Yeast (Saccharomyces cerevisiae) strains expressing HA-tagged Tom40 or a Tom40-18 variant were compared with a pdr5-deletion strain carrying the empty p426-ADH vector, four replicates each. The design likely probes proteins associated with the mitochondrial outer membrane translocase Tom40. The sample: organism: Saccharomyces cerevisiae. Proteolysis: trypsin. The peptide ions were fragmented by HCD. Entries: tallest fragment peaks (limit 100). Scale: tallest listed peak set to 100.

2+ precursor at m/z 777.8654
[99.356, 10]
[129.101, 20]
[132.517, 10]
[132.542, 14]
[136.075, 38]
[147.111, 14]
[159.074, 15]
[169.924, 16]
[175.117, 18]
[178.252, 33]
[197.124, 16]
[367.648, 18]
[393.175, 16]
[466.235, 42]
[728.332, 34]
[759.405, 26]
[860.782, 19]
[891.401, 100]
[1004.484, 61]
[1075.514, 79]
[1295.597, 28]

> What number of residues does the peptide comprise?
Peptide length = 13 residues.

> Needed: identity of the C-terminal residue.
Arginine, i.e. R.

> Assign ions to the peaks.
136.075 is Y immonium | 159.074 is b2 | 175.117 is y1 | 393.175 is ATGY internal | 466.235 is y3 | 728.332 is y5 | 891.401 is y6 | 1004.484 is y7 | 1075.514 is y8 | 1295.597 is y10

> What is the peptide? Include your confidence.
SATGYAIYFDYQR
Est. probability: 0.99
Other possibilities: none close

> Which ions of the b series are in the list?
b2.